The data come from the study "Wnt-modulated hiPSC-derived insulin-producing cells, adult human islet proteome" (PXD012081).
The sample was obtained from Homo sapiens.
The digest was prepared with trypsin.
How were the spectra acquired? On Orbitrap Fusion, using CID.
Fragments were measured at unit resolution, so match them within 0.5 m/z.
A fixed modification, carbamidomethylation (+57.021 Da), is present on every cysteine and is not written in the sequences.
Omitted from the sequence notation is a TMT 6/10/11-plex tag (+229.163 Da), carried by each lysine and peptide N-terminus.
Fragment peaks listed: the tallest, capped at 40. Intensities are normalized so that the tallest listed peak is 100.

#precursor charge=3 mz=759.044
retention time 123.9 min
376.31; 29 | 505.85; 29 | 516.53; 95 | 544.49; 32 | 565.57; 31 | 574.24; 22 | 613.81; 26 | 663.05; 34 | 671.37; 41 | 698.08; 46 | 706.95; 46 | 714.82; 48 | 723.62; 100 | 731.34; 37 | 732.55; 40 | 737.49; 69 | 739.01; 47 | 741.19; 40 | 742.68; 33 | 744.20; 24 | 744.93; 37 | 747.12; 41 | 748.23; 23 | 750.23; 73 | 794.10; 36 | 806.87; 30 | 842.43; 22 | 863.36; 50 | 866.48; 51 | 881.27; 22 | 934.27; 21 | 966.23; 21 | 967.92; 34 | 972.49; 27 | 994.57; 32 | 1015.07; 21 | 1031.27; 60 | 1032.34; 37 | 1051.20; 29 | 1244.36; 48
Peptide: SQM(ox)TTSFTDPAISM(ox)DLLR
Est. probability: 99%
Mods: oxidation on M3 and oxidation on M14
Elemental formula: C93[13C]4H160N23[15N]O34S2
Calculated mass: 2274.1075 Da
Bonds covered: 10 of 17
Organism: Homo sapiens
Neutral mass: 2274.110 Da
Stretches of unproven order: S1-M3, F7-D9, M14-L16
Interpreted peaks:
- 516.53: y9²⁺
- 750.23: y6
- 1031.27: y9
- 863.36: y7
- 1244.36: b9
- 706.95: b11²⁺
- 671.37: b10²⁺
- 741.19: y13²⁺
- 1032.34: y9+i
- 794.10: b5
- 663.05: y5
- 994.57: b16²⁺
- 806.87: b13²⁺
- 1051.20: b17²⁺
- 613.81: b9-H2O²⁺
- 881.27: b6
- 842.43: y15²⁺
- 574.24: y10²⁺ or b3-H2O
- 934.27: y8